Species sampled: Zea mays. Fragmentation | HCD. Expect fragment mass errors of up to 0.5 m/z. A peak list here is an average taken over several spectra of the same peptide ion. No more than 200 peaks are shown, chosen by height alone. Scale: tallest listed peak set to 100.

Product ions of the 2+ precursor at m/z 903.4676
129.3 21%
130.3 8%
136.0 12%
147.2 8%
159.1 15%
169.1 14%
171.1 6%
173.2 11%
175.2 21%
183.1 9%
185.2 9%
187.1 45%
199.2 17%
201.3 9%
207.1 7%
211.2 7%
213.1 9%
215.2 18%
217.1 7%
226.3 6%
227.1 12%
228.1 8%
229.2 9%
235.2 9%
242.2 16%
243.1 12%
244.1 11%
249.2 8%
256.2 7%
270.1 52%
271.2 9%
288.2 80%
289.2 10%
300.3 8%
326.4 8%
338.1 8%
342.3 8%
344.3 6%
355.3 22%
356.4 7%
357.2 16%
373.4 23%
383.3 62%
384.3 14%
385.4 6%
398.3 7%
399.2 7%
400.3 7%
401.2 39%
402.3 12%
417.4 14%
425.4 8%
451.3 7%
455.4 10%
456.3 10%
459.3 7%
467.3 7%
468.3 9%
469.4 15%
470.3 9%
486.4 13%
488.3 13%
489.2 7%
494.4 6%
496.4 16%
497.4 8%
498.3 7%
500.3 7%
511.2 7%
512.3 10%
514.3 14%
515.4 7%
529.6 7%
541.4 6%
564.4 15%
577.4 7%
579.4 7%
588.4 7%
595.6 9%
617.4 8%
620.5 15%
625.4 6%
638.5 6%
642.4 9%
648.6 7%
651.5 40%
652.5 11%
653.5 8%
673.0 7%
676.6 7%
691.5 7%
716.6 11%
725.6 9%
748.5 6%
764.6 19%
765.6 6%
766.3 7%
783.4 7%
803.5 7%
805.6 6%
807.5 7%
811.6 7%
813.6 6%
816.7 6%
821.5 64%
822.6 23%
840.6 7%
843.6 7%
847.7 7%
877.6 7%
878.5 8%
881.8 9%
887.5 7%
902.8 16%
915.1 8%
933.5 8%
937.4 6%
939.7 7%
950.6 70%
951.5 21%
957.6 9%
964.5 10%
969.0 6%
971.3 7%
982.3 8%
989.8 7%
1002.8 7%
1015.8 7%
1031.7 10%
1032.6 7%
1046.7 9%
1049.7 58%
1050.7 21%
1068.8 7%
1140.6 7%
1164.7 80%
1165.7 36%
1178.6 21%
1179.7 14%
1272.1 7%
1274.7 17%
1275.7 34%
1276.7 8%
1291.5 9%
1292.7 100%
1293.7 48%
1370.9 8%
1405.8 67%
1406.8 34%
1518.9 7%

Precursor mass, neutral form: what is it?
The value is 1804.921 Da, the product of (m/z − 1.00728) and 2.

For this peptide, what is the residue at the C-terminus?
Residue: arginine (R).

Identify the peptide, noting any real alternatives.
GETIIQDVEGLSFELR - confident

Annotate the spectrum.
175.2: y1, 417.4: y3, 564.4: y4, 651.5: y5, 764.6: y6, 821.5: y7, 950.6: y8, 1049.7: y9, 1164.7: y10, 1292.7: y11, 1405.8: y12, 187.1: b2, 401.2: b4, 514.3: b5, 642.4: b6, 400.3: y3-NH3, 803.5: y7-H2O, 933.5: y8-NH3, 1274.7: y11-H2O, 1275.7: y11-NH3, 169.1: b2-H2O, 270.1: b3-H2O, 383.3: b4-H2O, 496.4: b5-H2O, 625.4: b6-NH3, 159.1: a2, 373.4: a4, 486.4: a5, 957.6: a9, 288.2: b3 or y2, 384.3: b4-H2O isotope, 402.3: b4 isotope, 652.5: y5 isotope, 765.6: y6 isotope, 822.6: y7 isotope, 951.5: y8 isotope, 1050.7: y9 isotope, 1165.7: y10 isotope, 1276.7: y11-NH3 isotope, 1293.7: y11 isotope, 1406.8: y12 isotope

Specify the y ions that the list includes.
y1, y3, y4, y5, y6, y7, y8, y9, y10, y11 and y12.

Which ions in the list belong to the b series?
b2, b4, b5 and b6.